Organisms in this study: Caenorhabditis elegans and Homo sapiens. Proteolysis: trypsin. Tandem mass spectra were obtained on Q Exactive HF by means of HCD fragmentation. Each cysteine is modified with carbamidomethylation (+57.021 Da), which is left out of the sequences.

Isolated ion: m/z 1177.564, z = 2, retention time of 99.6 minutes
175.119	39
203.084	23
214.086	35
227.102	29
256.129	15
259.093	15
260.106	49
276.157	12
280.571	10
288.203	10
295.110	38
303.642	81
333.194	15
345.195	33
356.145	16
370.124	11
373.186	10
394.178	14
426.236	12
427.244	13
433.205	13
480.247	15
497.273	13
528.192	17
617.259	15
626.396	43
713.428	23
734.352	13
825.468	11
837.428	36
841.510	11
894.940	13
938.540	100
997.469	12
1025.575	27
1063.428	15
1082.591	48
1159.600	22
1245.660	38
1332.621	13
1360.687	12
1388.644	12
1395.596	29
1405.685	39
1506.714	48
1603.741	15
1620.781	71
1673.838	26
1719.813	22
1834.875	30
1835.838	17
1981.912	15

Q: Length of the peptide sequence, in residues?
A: It contains 21 residues.

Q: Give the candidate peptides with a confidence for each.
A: MAGIFDVNTCYGSPQSPQLIR, 0.99

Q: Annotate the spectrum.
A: 175.12 is y1, 288.20 is y2, 626.40 is y5, 713.43 is y6, 938.54 is y8, 1025.58 is y9, 1082.59 is y10, 1245.66 is y11, 1405.69 is y12, 1620.78 is y14, 1834.88 is y16, 203.08 is b2, 260.11 is b3, 373.19 is b4, 734.35 is b7, 1388.64 is y12-NH3, 1603.74 is y14-NH3, 345.20 is a4, 426.24 is int. SPQL, 433.21 is int. GIFD